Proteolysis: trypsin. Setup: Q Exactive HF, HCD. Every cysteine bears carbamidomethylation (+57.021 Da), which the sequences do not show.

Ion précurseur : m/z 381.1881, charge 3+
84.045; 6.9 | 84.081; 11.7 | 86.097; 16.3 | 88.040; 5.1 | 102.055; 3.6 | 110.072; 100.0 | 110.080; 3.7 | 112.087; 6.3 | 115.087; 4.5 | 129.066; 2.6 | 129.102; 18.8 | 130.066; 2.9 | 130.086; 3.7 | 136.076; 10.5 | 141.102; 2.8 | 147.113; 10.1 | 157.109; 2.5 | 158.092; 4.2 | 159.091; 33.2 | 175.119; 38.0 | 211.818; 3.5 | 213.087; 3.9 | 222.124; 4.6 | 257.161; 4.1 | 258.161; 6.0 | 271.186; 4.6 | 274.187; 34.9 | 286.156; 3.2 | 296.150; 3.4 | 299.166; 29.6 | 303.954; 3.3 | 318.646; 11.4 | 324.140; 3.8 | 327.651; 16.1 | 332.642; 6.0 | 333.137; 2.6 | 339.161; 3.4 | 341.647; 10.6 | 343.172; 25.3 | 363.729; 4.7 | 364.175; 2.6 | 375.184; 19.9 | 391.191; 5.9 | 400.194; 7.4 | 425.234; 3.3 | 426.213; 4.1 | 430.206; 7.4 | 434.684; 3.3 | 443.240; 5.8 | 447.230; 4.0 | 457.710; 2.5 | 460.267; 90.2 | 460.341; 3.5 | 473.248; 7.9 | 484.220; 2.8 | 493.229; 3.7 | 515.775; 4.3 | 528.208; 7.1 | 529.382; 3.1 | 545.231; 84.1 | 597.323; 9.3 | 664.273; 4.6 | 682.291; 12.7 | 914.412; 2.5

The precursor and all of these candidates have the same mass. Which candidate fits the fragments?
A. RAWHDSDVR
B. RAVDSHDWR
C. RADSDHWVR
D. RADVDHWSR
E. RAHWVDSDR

C
Matched ions (b and y): 7 for A, 5 for B, 16 for C, 7 for D and 5 for E.

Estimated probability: 99%
Marked peaks: 88.04 is Imm-D, 110.07 is Imm-H, 112.09 is Imm-R-NH3, 157.11 is y1-H2O, 158.09 is y1-NH3, 159.09 is Imm-W, 175.12 is y1, 222.12 is y3-NH3^2+, 257.16 is y2-NH3, 258.16 is internal WV-CO, 274.19 is y2, 286.16 is internal WV, 299.17 is y4^2+, 332.64 is b6-H2O^2+, 333.14 is b6-NH3^2+, 341.65 is b6^2+, 343.17 is b3, 375.18 is p-H2O^3+, 391.19 is y6-H2O^2+, 400.19 is y6^2+, 430.21 is b4, 434.68 is b7^2+, 443.24 is y3-NH3, 457.71 is y7^2+, 460.27 is y3, 484.22 is b8^2+, 493.23 is y8^2+, 528.21 is b5-NH3, 545.23 is b5, 597.32 is y4, 682.29 is b6, 914.41 is y7